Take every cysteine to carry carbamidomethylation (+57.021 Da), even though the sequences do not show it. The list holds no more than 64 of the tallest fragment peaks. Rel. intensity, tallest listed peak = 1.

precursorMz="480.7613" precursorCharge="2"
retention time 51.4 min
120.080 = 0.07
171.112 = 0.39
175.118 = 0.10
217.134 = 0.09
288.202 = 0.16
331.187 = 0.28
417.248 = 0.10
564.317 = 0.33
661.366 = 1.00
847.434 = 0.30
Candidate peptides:
1) LGEPFELR [99%]
Mods: none | Molecular formula: C44H69N11O13 | Precursor mass error: +0.4 ppm | Explained intensity: 97% | Backbone bonds with an ion: 7 of 7 | Measured neutral mass: 959.508 Da
Fragment matches: y(5) 661.366; b(2) 171.112; y(4) 564.317; y(7) 847.434; y(5)²⁺ 331.187; y(2) 288.202; y(1) 175.118; y(3) 417.248; F immonium 120.080

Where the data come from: The origin of the sample is Canis lupus familiaris. Serum-free media cleared by stepwise centrifugation and 0.22 µm filtration; sEVs pelleted by ultracentrifugation (P100); TCA precipitation; DTT/iodoacetic acid; trypsin; SCX and C18 tip cleanup; EASY-nLC 1200 with Q Exactive Plus, data-dependent MS/MS. Conditions of this sample: strain: MDCK; material: small extracellular vesicles (100,000 g pellet) from conditioned medium; medium: culture medium without fetal bovine serum. Digestion protease: trypsin.